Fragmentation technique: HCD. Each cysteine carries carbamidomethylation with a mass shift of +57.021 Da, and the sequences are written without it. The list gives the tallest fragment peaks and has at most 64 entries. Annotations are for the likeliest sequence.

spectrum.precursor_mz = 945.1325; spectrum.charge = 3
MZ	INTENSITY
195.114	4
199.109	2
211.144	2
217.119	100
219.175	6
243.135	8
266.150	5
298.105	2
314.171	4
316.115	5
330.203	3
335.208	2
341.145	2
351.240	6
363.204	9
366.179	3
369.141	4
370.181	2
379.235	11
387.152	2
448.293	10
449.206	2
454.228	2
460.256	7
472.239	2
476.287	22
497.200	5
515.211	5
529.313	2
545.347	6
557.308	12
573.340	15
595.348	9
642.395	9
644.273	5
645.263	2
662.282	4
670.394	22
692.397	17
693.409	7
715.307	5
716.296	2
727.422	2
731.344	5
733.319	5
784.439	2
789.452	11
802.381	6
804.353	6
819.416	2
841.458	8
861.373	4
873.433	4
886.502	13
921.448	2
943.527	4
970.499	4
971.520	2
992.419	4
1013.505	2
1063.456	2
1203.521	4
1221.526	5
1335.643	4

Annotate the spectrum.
[(217.119, "y2"), (330.203, "y3"), (595.348, "y6"), (692.397, "y7"), (789.452, "y8"), (886.502, "y9"), (943.527, "y10"), (316.115, "b3"), (387.152, "b4"), (515.211, "b5"), (662.282, "b6"), (733.319, "b7"), (804.353, "b8"), (861.373, "b9"), (992.419, "b10"), (1063.456, "b11"), (1221.526, "b13"), (199.109, "y2-H2O"), (298.105, "b3-H2O"), (369.141, "b4-H2O"), (497.200, "b5-H2O"), (644.273, "b6-H2O"), (715.307, "b7-H2O"), (716.296, "b7-NH3"), (1203.521, "b13-H2O"), (195.114, "int PP"), (211.144, "int LP"), (243.135, "int LE"), (266.150, "int PPA"), (314.171, "int ALE"), (363.204, "int PPPA"), (379.235, "int PPAL"), (460.256, "int PPPPA"), (476.287, "int PPPAL"), (557.308, "int PPPPPA"), (573.340, "int PPPPAL")]

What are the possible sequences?
EDAAQFAAGMASALEALEGGGPPPPPALPT
Reliability: 99%
Alternatives: -

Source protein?
Vasodilator-stimulated phosphoprotein (VASP, P50552), residues 97 to 126.